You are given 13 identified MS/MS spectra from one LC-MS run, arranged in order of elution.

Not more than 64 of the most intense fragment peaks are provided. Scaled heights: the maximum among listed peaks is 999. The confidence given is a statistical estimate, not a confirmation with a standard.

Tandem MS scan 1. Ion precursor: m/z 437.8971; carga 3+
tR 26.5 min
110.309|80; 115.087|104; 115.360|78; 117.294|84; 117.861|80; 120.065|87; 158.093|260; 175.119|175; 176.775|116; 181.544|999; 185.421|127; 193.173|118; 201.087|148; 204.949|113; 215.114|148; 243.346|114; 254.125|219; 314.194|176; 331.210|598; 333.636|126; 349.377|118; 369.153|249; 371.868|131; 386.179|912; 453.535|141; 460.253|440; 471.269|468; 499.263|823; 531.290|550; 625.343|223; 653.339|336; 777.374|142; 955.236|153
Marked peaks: y1 +R (175.119), y3 +VG (331.210), y4 +E (460.253), y5 +A (531.290), b3 +NRD (386.179), b4 +L (499.263), b6 +PG (653.339), y1-NH3 (158.093), y2-NH3 (215.114), b2-NH3 (254.125), b3-NH3 (369.153), a4 (471.269), a6 (625.343), internal-AE (201.087)
Match: NRDLPGQAEVGR
Match confidence: confident
Could also be: none
Precursor mass error: +0.3 ppm | Intensity explained: 64% | Neutral mass: 1310.669 Da

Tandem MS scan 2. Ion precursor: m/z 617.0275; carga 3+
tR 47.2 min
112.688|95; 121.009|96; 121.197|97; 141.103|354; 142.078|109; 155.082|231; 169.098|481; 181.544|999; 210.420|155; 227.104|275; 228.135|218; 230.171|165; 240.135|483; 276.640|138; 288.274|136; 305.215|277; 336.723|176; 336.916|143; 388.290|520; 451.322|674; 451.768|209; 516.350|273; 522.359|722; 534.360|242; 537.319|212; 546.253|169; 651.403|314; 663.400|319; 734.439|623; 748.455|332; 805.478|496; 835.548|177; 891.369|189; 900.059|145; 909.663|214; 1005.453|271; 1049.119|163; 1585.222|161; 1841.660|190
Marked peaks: y1 +K(+304.21) (451.322), y2 +A (522.359), y3 +E (651.403), y4 +P (748.455), y5 +G (805.478), b2 +K(+304.21)T (534.360), b3 +E (663.400), b4 +A (734.439), b6++ +PA (451.768), b2-H2O (516.350), internal-APA (240.135), intact tag (305.215)
Match: K(+304.21)TEAPAAAGPEAK(+304.21)
Match confidence: probable
Could also be: (+304.21)-KTEAPAAAGPEAK(+304.21) [unlikely]
Same sequence; the site is what is uncertain.
Precursor mass error: +0.3 ppm | Intensity explained: 44% | Neutral mass: 1848.061 Da

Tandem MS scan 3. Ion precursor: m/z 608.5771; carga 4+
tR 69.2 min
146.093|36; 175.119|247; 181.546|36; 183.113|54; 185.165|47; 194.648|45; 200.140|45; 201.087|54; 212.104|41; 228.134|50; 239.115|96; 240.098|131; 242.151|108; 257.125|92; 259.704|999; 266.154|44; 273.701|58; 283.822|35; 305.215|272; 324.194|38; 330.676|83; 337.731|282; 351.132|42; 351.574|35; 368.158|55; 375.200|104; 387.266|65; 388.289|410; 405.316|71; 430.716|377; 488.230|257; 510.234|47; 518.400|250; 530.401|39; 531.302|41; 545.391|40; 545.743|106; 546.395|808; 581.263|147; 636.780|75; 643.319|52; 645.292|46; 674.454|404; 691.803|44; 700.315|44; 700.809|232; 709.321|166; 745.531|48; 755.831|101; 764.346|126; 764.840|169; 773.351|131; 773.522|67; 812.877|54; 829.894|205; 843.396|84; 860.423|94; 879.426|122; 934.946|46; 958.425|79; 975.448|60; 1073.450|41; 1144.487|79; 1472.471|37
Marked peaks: y1 +R (175.119), y3 +AE (375.200), y4 +R (531.302), y4++ (266.154), y5++ +E (330.676), y7 +AE (860.423), y7++ (430.716), y8 +D (975.448), y8++ (488.230), y9++ +D (545.743), y10++ +A (581.263), y11++ +Q (645.292), y12++ +Q (709.321), y13++ +Q (773.351), y14++ +L (829.894), y15++ +V (879.426), b2 +K(+304.21)I (546.395), b2++ (273.701), b3 +Q (674.454), b3++ (337.731), b4 +V (773.522), b4++ (387.266), y5-NH3 (643.319), y7-NH3 (843.396), y8-NH3 (958.425), y9-NH3 (1073.450), y10-NH3 (1144.487), y11-NH3++ (636.780), y12-H2O++ (700.315), y12-NH3++ (700.809), y13-H2O++ (764.346), y13-NH3++ (764.840), y16-NH3++ (934.946), a1 (405.316), a2 (518.400), a4 (745.531), internal-QV-CO (200.140), internal-AE (201.087), internal-QV (228.134), internal-IQ (242.151), internal-QQ (257.125), intact tag (305.215)
Match: K(+304.21)IQVLQQQADDAEERAER
Match confidence: confident
Could also be: none
Precursor mass error: +0.2 ppm | Intensity explained: 71% | Neutral mass: 2430.279 Da

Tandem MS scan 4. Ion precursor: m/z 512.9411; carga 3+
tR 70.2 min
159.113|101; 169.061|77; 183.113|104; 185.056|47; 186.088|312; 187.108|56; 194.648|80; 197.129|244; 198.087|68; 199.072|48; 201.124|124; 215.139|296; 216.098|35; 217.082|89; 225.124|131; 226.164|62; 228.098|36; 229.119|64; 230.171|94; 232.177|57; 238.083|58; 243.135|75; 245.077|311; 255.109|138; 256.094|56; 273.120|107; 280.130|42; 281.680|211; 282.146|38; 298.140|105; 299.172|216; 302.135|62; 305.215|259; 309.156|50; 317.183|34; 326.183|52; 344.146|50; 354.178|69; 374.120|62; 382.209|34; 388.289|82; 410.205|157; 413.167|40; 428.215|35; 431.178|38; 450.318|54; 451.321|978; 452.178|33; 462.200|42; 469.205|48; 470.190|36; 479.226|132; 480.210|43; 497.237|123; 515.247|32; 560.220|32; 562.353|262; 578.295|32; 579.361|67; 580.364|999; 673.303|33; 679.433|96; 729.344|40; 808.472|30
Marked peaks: y1 +K(+304.21) (451.321), y1++ (226.164), y2 +E (580.364), y3 +V (679.433), y4 +E (808.472), b2 +EI (243.135), b4 +GQ (428.215), b5 +S (515.247), b7 +VD (729.344), y2-H2O (562.353), y2-H2O++ (281.680), b2-H2O (225.124), b3-H2O (282.146), b4-H2O (410.205), b5-H2O (497.237), a2 (215.139), internal-SV-CO (159.113), internal-GQ (186.088), internal-SV (187.108), internal-QS-H2O (198.087), internal-EV-CO (201.124), internal-QS (216.098), internal-DE-CO (217.082), internal-EV (229.119), internal-DE (245.077), internal-GQS-H2O (255.109), internal-GQS (273.120), internal-IGQ (299.172), internal-SVD (302.135), internal-VDE (344.146), internal-SVDE (431.178), intact tag (305.215)
Match: EIGQSVDEVEK(+304.21)
Match confidence: confident
Could also be: none
Precursor mass error: +0.7 ppm | Intensity explained: 73% | Neutral mass: 1535.801 Da

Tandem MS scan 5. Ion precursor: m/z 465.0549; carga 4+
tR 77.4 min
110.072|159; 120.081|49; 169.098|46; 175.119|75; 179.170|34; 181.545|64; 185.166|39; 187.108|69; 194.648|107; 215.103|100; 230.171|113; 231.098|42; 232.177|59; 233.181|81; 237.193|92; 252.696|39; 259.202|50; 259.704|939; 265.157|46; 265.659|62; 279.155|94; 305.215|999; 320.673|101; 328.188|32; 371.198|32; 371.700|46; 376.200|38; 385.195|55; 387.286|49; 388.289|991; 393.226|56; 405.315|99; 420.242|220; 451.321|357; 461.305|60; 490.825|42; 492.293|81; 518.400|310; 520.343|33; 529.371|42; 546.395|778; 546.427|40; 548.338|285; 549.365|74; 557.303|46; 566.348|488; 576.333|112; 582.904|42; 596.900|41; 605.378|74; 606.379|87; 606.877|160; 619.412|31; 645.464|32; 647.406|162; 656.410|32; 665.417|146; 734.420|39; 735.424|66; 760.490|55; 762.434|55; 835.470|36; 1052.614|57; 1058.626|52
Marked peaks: y1 +K(+304.21) (451.321), y2 +D (566.348), y3 +V (665.417), y4++ +K(+304.21) (549.365), y5++ +D (606.877), y6++ +V (656.410), b2 +K(+304.21)L (546.395), b3 +V (645.464), b4 +D (760.490), b5++ +K(+304.21) (596.900), y2-H2O (548.338), y3-H2O (647.406), b2-NH3 (529.371), a1 (405.315), a2 (518.400), internal-LVD (328.188), internal-DK(+304.21)VD (762.434), intact tag (305.215)
Match: K(+304.21)LVDK(+304.21)VDK(+304.21)
Match confidence: probable
Could also be: none
Precursor mass error: -0.6 ppm | Intensity explained: 46% | Neutral mass: 1856.190 Da

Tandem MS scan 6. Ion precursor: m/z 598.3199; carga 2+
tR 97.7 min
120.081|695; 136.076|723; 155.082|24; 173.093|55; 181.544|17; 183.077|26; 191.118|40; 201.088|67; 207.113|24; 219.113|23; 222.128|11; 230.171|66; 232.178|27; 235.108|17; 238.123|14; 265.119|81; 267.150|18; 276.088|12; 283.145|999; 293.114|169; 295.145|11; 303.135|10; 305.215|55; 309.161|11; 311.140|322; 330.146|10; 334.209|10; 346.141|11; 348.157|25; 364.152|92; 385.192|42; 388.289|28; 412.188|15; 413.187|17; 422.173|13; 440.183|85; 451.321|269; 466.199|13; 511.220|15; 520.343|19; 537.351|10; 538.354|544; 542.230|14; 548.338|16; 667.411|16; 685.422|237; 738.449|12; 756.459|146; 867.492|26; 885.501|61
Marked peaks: y1 +K(+304.21) (451.321), y2 +S (538.354), y3 +F (685.422), y4 +A (756.459), y5 +E (885.501), b2 +FY (311.140), b3 +E (440.183), b4 +A (511.220), y2-H2O (520.343), y3-H2O (667.411), y4-H2O (738.449), y5-H2O (867.492), b3-H2O (422.173), a2 (283.145), a3 (412.188), internal-EA-CO (173.093), internal-EA-H2O (183.077), internal-AF-CO (191.118), internal-EA (201.088), internal-FS-CO (207.113), internal-AF (219.113), internal-FS (235.108), internal-YE-CO (265.119), internal-YE (293.114), internal-EAF-H2O (330.146), internal-YEA-H2O (346.141), internal-EAF (348.157), internal-YEA (364.152), F immonium (120.081), Y immonium (136.076), intact tag (305.215)
Match: FYEAFSK(+304.21)
Match confidence: confident
Could also be: none
Precursor mass error: +0.6 ppm | Intensity explained: 93% | Neutral mass: 1194.625 Da

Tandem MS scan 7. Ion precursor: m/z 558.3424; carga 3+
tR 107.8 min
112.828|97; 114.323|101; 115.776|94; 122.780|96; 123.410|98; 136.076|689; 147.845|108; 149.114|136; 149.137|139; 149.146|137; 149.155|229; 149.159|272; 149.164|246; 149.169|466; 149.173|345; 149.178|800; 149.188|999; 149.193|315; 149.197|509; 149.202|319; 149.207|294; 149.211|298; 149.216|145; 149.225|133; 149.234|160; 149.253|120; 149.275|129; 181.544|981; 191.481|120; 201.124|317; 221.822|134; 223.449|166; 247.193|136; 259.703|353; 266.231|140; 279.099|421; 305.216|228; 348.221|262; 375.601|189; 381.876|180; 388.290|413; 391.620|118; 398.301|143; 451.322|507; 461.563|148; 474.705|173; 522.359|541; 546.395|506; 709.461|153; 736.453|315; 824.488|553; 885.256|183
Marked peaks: y1 +K(+304.21) (451.322), y2 +A (522.359), y4 +DV (736.453), b2 +K(+304.21)L (546.395), b3 +Y (709.461), b4 +D (824.488), Y immonium (136.076), intact tag (305.216)
Match: K(+304.21)LYDIDVAK(+304.21)
Match confidence: probable
Could also be: none
Precursor mass error: -0.2 ppm | Intensity explained: 24% | Neutral mass: 1672.005 Da

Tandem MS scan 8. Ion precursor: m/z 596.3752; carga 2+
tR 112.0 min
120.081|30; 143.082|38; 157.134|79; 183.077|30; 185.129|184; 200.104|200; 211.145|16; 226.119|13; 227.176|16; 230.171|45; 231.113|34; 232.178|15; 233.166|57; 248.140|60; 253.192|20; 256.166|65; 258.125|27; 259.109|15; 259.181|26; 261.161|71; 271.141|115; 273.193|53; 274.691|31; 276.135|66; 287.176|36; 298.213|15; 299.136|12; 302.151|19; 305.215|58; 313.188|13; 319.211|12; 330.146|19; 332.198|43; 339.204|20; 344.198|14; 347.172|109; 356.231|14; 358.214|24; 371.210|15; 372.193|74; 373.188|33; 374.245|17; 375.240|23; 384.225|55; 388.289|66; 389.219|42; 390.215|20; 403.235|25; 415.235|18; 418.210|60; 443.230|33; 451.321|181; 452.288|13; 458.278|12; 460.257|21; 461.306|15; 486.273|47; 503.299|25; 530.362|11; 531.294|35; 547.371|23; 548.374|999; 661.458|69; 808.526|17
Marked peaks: y1 +K(+304.21) (451.321), y2 +P (548.374), y3 +I (661.458), y4 +F (808.526), b2 +LA (185.129), b3 +A (256.166), b4 +Q (384.225), b5 +F (531.294), y2-H2O (530.362), a2 (157.134), a4 (356.231), a5 (503.299), internal-AA (143.082), internal-AQ (200.104), internal-IP (211.145), internal-FI-CO (233.166), internal-QF-CO (248.140), internal-FI (261.161), internal-AAQ (271.141), internal-QF (276.135), internal-AQF (347.172), internal-FIP (358.214), internal-QFI (389.219), internal-AAQF (418.210), internal-AQFI (460.257), internal-QFIP (486.273), F immonium (120.081), intact tag (305.215)
Match: LAAQFIPK(+304.21)
Match confidence: confident
Could also be: none
Precursor mass error: +0.9 ppm | Intensity explained: 75% | Neutral mass: 1190.736 Da

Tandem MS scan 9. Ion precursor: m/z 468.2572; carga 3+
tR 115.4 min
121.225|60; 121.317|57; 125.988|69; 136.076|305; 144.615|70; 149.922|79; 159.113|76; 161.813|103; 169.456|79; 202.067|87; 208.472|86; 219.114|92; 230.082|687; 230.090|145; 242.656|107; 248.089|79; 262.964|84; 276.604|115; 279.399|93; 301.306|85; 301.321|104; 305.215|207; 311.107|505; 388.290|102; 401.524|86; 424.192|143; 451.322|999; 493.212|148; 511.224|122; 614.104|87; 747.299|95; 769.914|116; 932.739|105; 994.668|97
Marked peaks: y1 +K(+304.21) (451.322), b2 +YM(+15.99) (311.107), b3 +L (424.192), b4 +S (511.224), b4-H2O (493.212), Y immonium (136.076), intact tag (305.215)
Match: YM(+15.99)LSVDNLK(+304.21)
Match confidence: confident
Could also be: none
Precursor mass error: -0.1 ppm | Intensity explained: 44% | Neutral mass: 1401.750 Da

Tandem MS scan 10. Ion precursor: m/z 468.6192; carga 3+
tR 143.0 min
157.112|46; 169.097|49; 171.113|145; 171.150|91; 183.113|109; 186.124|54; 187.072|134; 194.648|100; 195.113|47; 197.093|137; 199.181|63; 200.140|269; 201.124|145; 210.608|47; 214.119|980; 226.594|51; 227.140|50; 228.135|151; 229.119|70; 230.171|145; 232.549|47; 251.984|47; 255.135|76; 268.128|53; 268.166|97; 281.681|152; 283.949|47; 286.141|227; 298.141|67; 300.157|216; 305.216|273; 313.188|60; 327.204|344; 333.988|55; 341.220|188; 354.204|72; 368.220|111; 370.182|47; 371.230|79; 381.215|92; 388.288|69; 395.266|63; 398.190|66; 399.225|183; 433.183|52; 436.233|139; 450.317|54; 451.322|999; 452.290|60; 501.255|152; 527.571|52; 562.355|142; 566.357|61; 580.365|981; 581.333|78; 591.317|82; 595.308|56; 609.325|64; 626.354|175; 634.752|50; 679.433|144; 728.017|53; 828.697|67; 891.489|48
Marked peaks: y1 +K(+304.21) (451.322), y2 +E (580.365), y3 +V (679.433), b2 +VN (214.119), b3 +I (327.204), b6 +LGE (626.354), y2-H2O (562.355), y2-H2O++ (281.681), b2-NH3 (197.093), b6-NH3 (609.325), a2 (186.124), internal-LG (171.113), internal-GE (187.072), internal-NI-CO (200.140), internal-EV-CO (201.124), internal-NI (228.135), internal-EV (229.119), internal-GEV-H2O (268.128), internal-GEV (286.141), internal-LGE (300.157), internal-NIL (341.220), internal-LGEV (399.225), intact tag (305.216)
Match: VNILGEVVEK(+304.21)
Match confidence: confident
Could also be: none
Precursor mass error: +0.1 ppm | Intensity explained: 68% | Neutral mass: 1402.836 Da

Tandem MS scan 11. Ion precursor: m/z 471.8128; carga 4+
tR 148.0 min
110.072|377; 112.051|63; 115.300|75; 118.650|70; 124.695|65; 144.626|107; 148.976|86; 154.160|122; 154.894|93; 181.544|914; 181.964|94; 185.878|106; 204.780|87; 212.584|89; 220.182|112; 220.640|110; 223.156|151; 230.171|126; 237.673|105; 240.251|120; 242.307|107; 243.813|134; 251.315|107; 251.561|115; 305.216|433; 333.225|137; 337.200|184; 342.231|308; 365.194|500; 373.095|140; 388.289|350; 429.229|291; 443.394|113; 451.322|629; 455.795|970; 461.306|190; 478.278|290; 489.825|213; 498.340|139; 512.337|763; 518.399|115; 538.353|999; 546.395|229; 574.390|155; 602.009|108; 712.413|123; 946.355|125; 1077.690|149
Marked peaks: y1 +K(+304.21) (451.322), y2 +S (538.353), b4 (365.194), b5 +I (478.278), b6++ +K(+304.21) (455.795), b7++ +L (512.337), a4 (337.200), internal-IK(+304.21)-CO (518.399), internal-IK(+304.21) (546.395), H immonium (110.072), intact tag (305.216)
Match: AGVHIK(+304.21)LPLLSK(+304.21)
Match confidence: confident
Could also be: none
Precursor mass error: +0.2 ppm | Intensity explained: 49% | Neutral mass: 1883.222 Da

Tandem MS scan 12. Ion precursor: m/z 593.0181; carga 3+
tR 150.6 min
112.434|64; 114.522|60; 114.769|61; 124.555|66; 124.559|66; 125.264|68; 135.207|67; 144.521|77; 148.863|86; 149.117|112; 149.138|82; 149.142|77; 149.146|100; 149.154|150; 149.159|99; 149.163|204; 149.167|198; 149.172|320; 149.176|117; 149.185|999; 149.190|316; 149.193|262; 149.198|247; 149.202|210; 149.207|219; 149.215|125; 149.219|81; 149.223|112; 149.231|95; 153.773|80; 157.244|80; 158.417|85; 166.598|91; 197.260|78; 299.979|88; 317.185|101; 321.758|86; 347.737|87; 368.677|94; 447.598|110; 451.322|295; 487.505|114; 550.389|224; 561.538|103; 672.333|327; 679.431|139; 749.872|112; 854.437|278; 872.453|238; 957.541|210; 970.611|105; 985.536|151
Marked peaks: y1 +K(+304.21) (451.322), y2 +V (550.389), y3 +E (679.431), b6 (672.333), b8 +LS (872.453), b9 +L (985.536), b8-H2O (854.437), a9 (957.541)
Match: RDLATDLSLIEVK(+304.21)
Match confidence: confident
Could also be: none
Precursor mass error: +0.4 ppm | Intensity explained: 23% | Neutral mass: 1776.032 Da

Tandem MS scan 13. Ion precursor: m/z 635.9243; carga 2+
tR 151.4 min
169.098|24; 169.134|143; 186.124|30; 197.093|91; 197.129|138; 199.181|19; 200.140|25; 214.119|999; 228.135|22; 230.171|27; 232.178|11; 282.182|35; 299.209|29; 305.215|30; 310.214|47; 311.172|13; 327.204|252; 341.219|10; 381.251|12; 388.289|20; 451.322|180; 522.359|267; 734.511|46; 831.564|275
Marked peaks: y1 +K(+304.21) (451.322), y2 +A (522.359), y4 +VI (734.511), y5 +P (831.564), b2 +VN (214.119), b3 +I (327.204), b2-NH3 (197.093), a2 (186.124), a3 (299.209), internal-PV-CO (169.134), internal-PV (197.129), internal-NI-CO (200.140), internal-NI (228.135), internal-IPV (310.214), internal-NII (341.219), internal-PVIA (381.251), intact tag (305.215)
Match: VNIIPVIAK(+304.21)
Match confidence: confident
Could also be: none
Precursor mass error: -0.4 ppm | Intensity explained: 95% | Neutral mass: 1269.834 Da

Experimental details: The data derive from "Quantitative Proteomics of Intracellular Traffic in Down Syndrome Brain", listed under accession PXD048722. Taxon: Mus musculus. Cortex synaptic (Triton-insoluble) fraction; urea/thiourea extraction, barocycler trypsin digestion, TMTpro 16plex labelling, high-pH reversed-phase fractionation with concatenation; nanoLC C18 on Orbitrap Eclipse with FAIMS (CV -45/-60/-75), HCD MS2. Experimental condition: strain: Ts65Dn x B6C3F1 offspring; material: cerebral cortex synaptic fraction; extract: Triton-insoluble synaptic fraction. The proteins were cleaved with trypsin.